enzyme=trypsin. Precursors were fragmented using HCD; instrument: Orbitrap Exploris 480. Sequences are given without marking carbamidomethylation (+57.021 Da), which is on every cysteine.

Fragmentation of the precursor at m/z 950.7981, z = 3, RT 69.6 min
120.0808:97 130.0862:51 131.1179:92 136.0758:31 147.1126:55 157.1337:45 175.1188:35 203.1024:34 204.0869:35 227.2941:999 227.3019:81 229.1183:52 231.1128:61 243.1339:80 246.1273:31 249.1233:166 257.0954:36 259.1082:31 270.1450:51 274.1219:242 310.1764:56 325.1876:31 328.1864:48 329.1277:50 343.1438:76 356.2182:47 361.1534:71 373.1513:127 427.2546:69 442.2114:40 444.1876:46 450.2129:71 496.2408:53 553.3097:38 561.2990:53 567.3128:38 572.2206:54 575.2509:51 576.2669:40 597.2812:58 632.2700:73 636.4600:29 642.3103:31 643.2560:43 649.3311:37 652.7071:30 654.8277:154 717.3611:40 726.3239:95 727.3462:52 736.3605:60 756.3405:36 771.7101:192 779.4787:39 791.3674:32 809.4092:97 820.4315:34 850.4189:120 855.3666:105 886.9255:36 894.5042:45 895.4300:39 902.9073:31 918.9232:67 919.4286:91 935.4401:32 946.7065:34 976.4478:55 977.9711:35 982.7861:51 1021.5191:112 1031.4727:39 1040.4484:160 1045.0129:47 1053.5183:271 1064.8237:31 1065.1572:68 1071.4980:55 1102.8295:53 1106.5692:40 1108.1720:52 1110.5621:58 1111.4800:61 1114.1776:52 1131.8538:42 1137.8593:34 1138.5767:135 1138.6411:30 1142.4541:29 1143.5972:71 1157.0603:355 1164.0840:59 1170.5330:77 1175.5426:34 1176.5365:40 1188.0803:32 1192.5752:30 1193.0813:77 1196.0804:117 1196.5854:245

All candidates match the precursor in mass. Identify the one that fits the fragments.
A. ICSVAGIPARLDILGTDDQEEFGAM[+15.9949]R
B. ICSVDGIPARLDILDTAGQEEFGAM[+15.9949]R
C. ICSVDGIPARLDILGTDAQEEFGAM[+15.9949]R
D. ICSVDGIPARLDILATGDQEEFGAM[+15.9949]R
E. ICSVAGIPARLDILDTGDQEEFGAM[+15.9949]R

(B)

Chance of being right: 0.99
Assigned peaks: 120.0808 = imm. F, 175.1188 = y1, 246.1273 = a2, 274.1219 = b2, 343.1438 = b3-H2O, 361.1534 = b3, 442.2114 = b4-H2O, 450.2129 = y4, 553.3097 = PARLD internal, 575.2509 = b5, 597.2812 = y5, 632.2700 = b6, 649.3311 = b12++, 726.3239 = y6, 727.3462 = b7-H2O, 791.3674 = y7-CH4SO, 855.3666 = y7, 895.4300 = b9-H2O, 919.4286 = y8-CH4SO, 976.4478 = y9-CH4SO, 1021.5191 = y19-CH4SO++, 1040.4484 = y9, 1045.0129 = y19-NH3++, 1053.5183 = y19++, 1106.5692 = y21-CH4SO++, 1111.4800 = y10, 1138.5767 = y21++, 1164.0840 = y22-CH4SO++, 1192.5752 = b22-NH3++, 1193.0813 = b22-NH3++ isotope, 1196.0804 = y22++, 1196.5854 = y22++ isotope